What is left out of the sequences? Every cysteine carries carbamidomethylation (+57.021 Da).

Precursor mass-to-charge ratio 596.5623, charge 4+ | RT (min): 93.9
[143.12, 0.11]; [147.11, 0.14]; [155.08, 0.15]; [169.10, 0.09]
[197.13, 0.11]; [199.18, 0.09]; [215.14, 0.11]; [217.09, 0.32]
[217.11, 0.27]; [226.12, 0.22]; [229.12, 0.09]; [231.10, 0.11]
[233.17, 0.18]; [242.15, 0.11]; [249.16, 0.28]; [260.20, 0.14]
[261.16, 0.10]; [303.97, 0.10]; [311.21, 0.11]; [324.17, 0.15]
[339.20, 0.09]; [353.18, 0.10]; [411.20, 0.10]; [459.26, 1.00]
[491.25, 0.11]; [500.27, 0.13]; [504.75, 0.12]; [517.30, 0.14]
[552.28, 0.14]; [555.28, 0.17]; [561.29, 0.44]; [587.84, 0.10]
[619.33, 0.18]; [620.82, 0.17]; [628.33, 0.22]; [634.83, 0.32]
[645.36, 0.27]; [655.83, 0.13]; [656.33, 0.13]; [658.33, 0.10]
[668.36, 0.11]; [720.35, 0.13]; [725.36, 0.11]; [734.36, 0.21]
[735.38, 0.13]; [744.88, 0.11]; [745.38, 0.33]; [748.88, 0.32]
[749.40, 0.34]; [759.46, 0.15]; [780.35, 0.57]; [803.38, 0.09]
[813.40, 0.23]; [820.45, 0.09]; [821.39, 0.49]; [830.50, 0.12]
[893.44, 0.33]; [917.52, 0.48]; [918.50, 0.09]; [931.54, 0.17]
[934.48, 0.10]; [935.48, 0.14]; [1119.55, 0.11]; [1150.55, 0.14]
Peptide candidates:
1) SVHLDGDRQLFLDELQQELK (confident, 99%)
Calculated monoisotopic mass: 2382.2179 Da
Mass error: +0.9 ppm
Matched intensity: 23%
Bond coverage: 11 of 19
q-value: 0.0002
Species: Bos taurus
Observed mass: 2382.220 Da
Order taken from the database: S1-H3, L4-D5, G6-Q9, L12-D13, Q17-E18
Explained peaks:
561.29: b10++
748.88: b13++
634.83: b11++
645.36: y5+
813.40: b14++
628.33: y5-NH3+
324.17: b3+
147.11: y1+
552.28: b5+
517.30: y4+
260.20: y2+
500.27: y4-NH3+
504.75: b9++
169.10: b2-H2O+

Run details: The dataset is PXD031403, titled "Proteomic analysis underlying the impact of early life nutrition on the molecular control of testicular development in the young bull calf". The sample was taken from Bos taurus. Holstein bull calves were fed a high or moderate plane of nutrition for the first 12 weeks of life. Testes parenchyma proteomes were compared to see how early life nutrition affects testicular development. Testis tissue homogenized, digested with PreOmics iST kit; label-free DDA on Q Exactive HF-X with M-Class UPLC, C18 column, 85 min gradient. Conditions of this sample: material: testes parenchyma. Protein cleavage by trypsin. How were the ions fragmented? By HCD.